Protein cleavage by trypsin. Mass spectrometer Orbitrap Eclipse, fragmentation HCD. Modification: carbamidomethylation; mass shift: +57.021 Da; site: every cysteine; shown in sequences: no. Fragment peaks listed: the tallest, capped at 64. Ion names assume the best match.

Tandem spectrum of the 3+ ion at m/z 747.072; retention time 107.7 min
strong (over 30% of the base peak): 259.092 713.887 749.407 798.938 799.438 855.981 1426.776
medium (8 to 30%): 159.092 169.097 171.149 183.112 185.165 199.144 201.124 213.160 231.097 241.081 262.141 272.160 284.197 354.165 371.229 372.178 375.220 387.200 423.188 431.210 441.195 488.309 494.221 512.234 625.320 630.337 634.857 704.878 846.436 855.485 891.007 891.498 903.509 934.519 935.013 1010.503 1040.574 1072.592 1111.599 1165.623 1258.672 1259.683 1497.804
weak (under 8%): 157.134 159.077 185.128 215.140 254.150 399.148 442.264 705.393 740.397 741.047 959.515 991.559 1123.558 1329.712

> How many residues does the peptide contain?
It has 21 residues.

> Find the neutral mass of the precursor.
It comes to 2238.194 Da, via (m/z − 1.00728) × 3.

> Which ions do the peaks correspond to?
  262.141 y2
  375.220 y3
  488.309 y4
  903.509 y8
  1040.574 y9
  1111.599 y10
  1258.672 y11
  1329.712 y12
  1426.776 y13
  713.887 y13 2+
  1497.804 y14
  749.407 y14 2+
  798.938 y15 2+
  855.485 y16 2+
  891.007 y17 2+
  934.519 y18 2+
  259.092 b2
  372.178 b3
  704.878 y13-H2O 2+
  740.397 y14-H2O 2+
  241.081 b2-H2O
  354.165 b3-H2O
  441.195 b4-H2O
  512.234 b5-H2O
  625.320 b6-H2O
  231.097 a2
  157.134 int(AL-CO)
  159.077 int(SA)
  169.097 int(AP)
  183.112 int(LS-H2O)
  185.128 int(AL)
  185.165 int(LV-CO)
  201.124 int(LS)
  213.160 int(LV)
  254.150 int(LSA-H2O)
  272.160 int(LSA)
  284.197 int(ALV)
  371.229 int(SALV)
  387.200 int(APAF)
  799.438 y15 2+ iso1
  855.981 y16 2+ iso1
  935.013 y18 2+ iso1
  1259.683 y11 iso1

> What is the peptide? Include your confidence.
EELSALVAPAFAHTSQVLIDK (confidence 99%)

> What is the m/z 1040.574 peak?
m/z 1040.574 is identified as y9, representing the last 9 residues (HTSQVLIDK), charge 1+.

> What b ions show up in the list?
b2 and b3.

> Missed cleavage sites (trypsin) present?
No missed sites.